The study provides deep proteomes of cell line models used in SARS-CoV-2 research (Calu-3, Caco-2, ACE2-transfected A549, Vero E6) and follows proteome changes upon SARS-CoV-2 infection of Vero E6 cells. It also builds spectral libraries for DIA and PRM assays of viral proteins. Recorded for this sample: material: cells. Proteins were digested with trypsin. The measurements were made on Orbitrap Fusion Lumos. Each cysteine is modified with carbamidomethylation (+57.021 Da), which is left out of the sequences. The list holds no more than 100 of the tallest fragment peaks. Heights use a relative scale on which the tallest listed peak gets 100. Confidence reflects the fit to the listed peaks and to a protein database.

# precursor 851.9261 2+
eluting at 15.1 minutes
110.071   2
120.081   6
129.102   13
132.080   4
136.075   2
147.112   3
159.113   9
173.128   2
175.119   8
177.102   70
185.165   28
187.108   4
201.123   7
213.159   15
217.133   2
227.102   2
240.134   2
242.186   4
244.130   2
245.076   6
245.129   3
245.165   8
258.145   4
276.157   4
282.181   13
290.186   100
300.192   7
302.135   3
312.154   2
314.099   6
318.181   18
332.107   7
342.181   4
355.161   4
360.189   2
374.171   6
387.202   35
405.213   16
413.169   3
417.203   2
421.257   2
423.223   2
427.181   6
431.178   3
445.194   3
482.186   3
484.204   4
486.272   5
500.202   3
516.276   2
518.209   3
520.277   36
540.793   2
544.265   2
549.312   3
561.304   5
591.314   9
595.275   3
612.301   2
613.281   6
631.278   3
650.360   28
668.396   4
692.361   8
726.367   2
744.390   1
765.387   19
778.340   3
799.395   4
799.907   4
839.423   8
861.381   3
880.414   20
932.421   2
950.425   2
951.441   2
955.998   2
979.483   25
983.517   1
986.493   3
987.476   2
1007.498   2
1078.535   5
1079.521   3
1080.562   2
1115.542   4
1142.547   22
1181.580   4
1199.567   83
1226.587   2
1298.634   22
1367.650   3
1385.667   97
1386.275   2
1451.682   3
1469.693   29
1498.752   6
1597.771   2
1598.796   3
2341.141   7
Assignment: YLQVGYVDDTQFVR - very strong, 99%
Mods: none
Molecular formula: C78H115N19O24
Mass error: +0.8 ppm
Neutral mass: 1701.838 Da
Residues whose order the peaks leave open: Y1-Q3, F12-V13
Fragment ions: y1 175.119, y3 421.257, y4 549.312, y5 650.360, y6 765.387, y7 880.414, y8 979.483, y9 1142.547, y10 1199.567, y11 1298.634, b3 405.213, b5 561.304, b3-H2O 387.202, b4-H2O 486.272, internal DDT-H2O 314.099, internal DDT 332.107, internal VDDT 431.178, immonium F 120.081, immonium Y 136.075